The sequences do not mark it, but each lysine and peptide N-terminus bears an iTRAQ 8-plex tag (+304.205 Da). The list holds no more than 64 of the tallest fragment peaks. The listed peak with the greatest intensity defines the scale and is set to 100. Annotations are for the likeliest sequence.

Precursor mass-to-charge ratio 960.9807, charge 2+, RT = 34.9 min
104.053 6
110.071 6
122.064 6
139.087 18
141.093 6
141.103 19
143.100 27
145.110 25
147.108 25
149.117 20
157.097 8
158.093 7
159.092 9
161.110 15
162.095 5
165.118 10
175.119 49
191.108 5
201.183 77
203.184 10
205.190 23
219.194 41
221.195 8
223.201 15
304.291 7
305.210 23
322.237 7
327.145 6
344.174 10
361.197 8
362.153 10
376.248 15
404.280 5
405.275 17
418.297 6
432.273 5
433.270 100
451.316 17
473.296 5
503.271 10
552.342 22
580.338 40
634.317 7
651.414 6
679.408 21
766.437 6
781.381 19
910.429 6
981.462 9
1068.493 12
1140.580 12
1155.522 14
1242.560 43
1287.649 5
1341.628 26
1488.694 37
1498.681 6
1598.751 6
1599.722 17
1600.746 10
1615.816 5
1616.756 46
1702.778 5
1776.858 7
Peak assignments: y1 175.119, y2 361.197, y4 503.271, y5 634.317, y6 781.381, y7 910.429, y8 981.462, y9 1068.493, y10 1155.522, y11 1242.560, y12 1341.628, y13 1488.694, b1 433.270, b2 580.338, b3 679.408, b4 766.437, b8 1140.580, b9 1287.649, y1-NH3 158.093, y2-NH3 344.174, a1 405.275, a2 552.342, a3 651.414, M immonium 104.053, W immonium 159.092, whole tag 305.210
Proposed peptides:
1) QFVSSSAEFMAAWR (confident, 99%)
Chemical formula: C80[13C]7H129N22[15N]O24S
Error: -2.0 ppm
Bond coverage: 12 of 13
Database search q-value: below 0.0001
Protein: Calbindin 2a (A0A3Q1FPY5)
Protein positions: 105-118
Taxon: Acanthochromis polyacanthus

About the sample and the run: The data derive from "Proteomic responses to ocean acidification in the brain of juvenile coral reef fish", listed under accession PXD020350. Species: Acanthochromis polyacanthus. The sample: material: whole brain; time: juvenile, 5 weeks old; extract: protein, tryptic peptides, SCX fractionated; mixed channels: control and elevated CO2 (short-term, long-term, inter-generational) for sensitive and tolerant parental phenotypes. enzyme=trypsin. Note that the instrument was Q Exactive HF.